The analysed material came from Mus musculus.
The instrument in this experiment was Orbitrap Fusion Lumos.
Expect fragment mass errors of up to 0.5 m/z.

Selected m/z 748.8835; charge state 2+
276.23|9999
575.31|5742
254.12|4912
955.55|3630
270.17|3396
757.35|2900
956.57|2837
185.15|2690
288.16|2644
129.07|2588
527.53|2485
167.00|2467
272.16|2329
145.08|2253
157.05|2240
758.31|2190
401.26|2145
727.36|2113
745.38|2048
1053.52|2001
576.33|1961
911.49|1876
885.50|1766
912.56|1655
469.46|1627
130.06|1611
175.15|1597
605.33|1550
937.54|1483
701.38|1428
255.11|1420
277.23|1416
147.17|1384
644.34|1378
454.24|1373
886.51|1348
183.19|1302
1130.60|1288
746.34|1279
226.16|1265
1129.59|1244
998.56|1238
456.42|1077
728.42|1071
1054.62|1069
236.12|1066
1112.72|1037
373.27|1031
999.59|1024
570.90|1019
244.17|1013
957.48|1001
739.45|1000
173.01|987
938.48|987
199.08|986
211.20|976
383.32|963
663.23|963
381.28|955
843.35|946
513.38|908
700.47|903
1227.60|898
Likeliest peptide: SSILIKPSES[Phospho]VEK, 70%; or SSILIKPS[Phospho]ESVEK, 30%
The site of the modification is ambiguous.
Assigned peaks (top candidate):
276.23|9999 = y2+
575.31|5742 = none
254.12|4912 = none
955.55|3630 = b9+
270.17|3396 = b3-H2O+
757.35|2900 = y7-H3PO4+
956.57|2837 = b9+ 13C
185.15|2690 = none
288.16|2644 = b3+
129.07|2588 = y1-H2O+
527.53|2485 = none
167.00|2467 = none
272.16|2329 = none
145.08|2253 = none
157.05|2240 = b2-H2O+
758.31|2190 = y6+
401.26|2145 = b4+
727.36|2113 = none
745.38|2048 = none
1053.52|2001 = none
576.33|1961 = none
911.49|1876 = none
885.50|1766 = y8-H3PO4+
912.56|1655 = none
469.46|1627 = none
130.06|1611 = none
175.15|1597 = b2+
605.33|1550 = y10++
937.54|1483 = b9-H2O+
701.38|1428 = none
255.11|1420 = none
277.23|1416 = none
147.17|1384 = y1+ or a2+
644.34|1378 = none
454.24|1373 = none
886.51|1348 = none
183.19|1302 = none
1130.60|1288 = none
746.34|1279 = none
226.16|1265 = none
1129.59|1244 = none
998.56|1238 = y9-H3PO4+
456.42|1077 = none
728.42|1071 = none
1054.62|1069 = none
236.12|1066 = none
1112.72|1037 = none
373.27|1031 = a4+
999.59|1024 = none
570.90|1019 = none
244.17|1013 = none
957.48|1001 = none
739.45|1000 = b7+
173.01|987 = none
938.48|987 = none
199.08|986 = none
211.20|976 = none
383.32|963 = b4-H2O+
663.23|963 = none
381.28|955 = none
843.35|946 = none
513.38|908 = none
700.47|903 = none
1227.60|898 = none